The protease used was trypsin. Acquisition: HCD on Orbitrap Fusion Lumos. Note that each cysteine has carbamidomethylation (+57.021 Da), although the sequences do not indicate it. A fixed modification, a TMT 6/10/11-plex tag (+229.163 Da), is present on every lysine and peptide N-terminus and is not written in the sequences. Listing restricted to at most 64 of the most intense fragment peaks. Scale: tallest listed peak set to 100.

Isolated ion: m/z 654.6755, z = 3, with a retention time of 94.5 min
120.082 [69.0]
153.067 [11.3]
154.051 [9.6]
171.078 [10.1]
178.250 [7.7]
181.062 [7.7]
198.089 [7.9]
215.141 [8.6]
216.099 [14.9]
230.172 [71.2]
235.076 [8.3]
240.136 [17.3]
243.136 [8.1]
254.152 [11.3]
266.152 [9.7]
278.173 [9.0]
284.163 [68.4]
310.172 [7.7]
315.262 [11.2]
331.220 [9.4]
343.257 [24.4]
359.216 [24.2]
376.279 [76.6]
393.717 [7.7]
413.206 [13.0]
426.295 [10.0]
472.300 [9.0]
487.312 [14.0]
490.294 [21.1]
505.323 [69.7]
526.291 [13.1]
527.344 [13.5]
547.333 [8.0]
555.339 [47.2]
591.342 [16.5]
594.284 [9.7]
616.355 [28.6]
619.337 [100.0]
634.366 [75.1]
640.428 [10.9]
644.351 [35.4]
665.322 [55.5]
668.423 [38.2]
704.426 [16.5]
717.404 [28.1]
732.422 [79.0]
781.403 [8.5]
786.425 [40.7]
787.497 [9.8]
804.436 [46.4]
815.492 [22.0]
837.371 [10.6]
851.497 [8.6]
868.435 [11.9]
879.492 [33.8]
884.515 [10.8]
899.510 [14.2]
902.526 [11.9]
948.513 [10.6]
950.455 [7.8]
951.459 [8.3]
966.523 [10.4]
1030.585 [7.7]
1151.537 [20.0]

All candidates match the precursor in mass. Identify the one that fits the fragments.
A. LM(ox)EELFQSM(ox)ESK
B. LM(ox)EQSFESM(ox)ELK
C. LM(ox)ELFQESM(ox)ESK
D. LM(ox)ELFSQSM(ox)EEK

Choice D (LM(ox)ELFSQSM(ox)EEK).

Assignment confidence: 99%
Fragment matches:
mz,ion
120.082,imm F
198.089,int. SQ-H2O
215.141,int. EL-CO
216.099,int. SQ
230.172,tag ion
235.076,int. SM(ox)
243.136,int. EL
315.262,a1
343.257,b1
376.279,y1
426.295,b2-CH4SO
487.312,y2-H2O
490.294,b2
505.323,y2
555.339,b3-CH4SO
591.342,a3
616.355,y3-H2O
619.337,b3
634.366,y3
668.423,b4-CH4SO
704.426,a4
717.404,y4-CH4SO
732.422,b4
781.403,y4
804.436,y5-CH4SO
815.492,b5-CH4SO
851.497,a5
868.435,y5
879.492,b5
902.526,b6-CH4SO
948.513,b6-H2O
966.523,b6
1030.585,b7-CH4SO